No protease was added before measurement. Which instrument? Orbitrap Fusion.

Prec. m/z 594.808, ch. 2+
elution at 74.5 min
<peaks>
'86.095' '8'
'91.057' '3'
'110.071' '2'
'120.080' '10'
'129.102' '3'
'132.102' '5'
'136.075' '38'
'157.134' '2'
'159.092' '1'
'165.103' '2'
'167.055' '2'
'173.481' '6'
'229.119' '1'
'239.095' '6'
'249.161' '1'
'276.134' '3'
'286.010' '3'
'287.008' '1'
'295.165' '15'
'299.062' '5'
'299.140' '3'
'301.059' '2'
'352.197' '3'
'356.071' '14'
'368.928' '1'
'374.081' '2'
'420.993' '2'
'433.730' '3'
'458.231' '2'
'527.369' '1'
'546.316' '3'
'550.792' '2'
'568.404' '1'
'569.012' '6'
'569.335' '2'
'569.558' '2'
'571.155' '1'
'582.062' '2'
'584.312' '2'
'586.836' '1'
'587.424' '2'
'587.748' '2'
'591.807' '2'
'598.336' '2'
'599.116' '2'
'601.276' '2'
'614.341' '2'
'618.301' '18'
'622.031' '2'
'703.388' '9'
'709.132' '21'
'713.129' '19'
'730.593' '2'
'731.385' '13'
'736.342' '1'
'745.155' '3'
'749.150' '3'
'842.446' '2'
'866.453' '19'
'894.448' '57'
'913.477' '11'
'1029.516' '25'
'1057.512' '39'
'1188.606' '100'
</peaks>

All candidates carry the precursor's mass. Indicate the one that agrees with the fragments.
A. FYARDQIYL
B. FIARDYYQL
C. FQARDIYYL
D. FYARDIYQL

(C)
Matched b and y ions stand at 4 for A, 2 for B, 10 for C and 2 for D.

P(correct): 99%
Marked peaks: y1 at 132.10; y2 at 295.17; y3 at 458.23; y6 at 842.45; y7 at 913.48; b2 at 276.13; b5 at 618.30; b6 at 731.39; b7 at 894.45; b8 at 1057.51; b5-NH3 at 601.28; a6 at 703.39; a7 at 866.45; a8 at 1029.52; precursor at 1188.61; int. DI at 229.12; L/I immonium at 86.10; F immonium at 120.08; Y immonium at 136.08